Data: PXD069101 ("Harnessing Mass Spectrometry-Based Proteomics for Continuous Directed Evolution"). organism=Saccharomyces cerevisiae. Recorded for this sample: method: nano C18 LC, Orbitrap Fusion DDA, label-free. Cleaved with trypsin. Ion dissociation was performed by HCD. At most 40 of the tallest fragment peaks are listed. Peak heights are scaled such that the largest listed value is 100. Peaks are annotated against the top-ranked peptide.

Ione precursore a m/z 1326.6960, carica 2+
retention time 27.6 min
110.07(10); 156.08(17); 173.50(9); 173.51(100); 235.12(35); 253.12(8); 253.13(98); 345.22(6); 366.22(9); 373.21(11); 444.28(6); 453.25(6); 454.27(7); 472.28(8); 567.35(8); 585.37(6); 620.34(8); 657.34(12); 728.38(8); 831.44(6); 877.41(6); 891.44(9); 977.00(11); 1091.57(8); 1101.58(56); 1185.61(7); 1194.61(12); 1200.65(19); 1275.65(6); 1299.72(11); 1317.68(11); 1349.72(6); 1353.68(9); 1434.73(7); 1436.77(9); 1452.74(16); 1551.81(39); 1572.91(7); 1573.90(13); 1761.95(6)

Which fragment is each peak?
m/z 156.08: y1+ +H
m/z 253.13: y2+ +P
m/z 366.22: y3+ +L
m/z 453.25: y4+ +S
m/z 657.34: y6+ +GF
m/z 728.38: y7+ +A
m/z 891.44: y8+ +Y
m/z 1101.58: y10+ +PI
m/z 1200.65: y11+ +V
m/z 1299.72: y12+ +V
m/z 1436.77: y13+ +H
m/z 977.00: y19++
m/z 373.21: b4+
m/z 472.28: b5+ +V
m/z 585.37: b6+ +L
m/z 1353.68: b14+
m/z 1452.74: b15+ +V
m/z 1551.81: b16+ +V
m/z 1761.95: b18+ +PI
m/z 235.12: y2-H2O+
m/z 454.27: b5-H2O+
m/z 567.35: b6-H2O+
m/z 1434.73: b15-H2O+
m/z 1091.57: b22-H2O++
m/z 345.22: a4+
m/z 444.28: a5+
m/z 1317.68: precursor-H2O++
m/z 110.07: H immonium

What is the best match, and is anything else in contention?
TTGIVLDSGDGVTHVVPIYAGFSLPH
Conf.: 0.99